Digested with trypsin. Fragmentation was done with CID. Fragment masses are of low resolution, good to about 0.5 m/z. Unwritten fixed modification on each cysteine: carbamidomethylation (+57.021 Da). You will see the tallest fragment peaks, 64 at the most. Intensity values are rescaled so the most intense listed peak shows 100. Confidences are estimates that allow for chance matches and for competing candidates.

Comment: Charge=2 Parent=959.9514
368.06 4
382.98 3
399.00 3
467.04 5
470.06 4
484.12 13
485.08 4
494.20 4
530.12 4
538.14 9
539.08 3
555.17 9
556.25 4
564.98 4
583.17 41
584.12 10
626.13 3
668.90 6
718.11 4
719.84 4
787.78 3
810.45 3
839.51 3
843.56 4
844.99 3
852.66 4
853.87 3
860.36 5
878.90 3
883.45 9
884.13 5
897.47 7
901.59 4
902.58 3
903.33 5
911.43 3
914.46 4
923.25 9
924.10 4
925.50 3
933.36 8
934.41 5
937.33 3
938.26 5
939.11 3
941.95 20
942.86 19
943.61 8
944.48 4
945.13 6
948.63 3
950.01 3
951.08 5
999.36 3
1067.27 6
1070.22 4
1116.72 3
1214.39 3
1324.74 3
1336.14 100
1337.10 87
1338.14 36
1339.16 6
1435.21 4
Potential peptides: {"AEVALVPGDAFGDDNCIR": "90%"}
Modified residues: only the fixed ones; Molecular formula: C81H127N23O29S; Error: -0.4 ppm; Cleavages seen: 4 of 17; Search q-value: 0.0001; Observed mass: 1917.888 Da; Order not shown by the fragments: A1-L5, P7-D9, F11-R18
What each peak is: 484.12 = b5; 485.08 = b5 iso1; 555.17 = a6; 583.17 = b6; 584.12 = b6 iso1; 718.11 = y13 2+; 923.25 = b10; 924.10 = b10 iso1; 1067.27 = y9